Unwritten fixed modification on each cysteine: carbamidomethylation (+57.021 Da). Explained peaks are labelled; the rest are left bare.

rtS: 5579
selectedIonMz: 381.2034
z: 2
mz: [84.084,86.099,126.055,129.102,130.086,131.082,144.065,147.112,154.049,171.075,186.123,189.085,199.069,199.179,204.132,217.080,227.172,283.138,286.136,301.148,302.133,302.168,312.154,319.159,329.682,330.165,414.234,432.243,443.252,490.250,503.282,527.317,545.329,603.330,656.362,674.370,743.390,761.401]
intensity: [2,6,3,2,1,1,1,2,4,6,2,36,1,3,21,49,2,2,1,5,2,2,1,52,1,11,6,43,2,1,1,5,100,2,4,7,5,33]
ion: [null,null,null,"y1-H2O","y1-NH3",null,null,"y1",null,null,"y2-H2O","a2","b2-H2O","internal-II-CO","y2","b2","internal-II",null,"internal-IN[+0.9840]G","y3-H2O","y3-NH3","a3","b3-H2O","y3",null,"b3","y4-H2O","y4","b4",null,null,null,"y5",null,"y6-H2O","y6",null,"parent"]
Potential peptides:
- SEIIN[+0.9840]GK: firm, 99%
Modifications: deamidation on N5; Calculated mass: 760.3967 Da; Precursor mass error: -5.8 ppm; Share of listed intensity explained: 91%; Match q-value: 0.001; Observed mass: 760.392 Da; Order not fixed by the main ion series: none

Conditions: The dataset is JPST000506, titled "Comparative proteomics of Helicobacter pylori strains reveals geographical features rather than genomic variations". Proteins were digested with trypsin.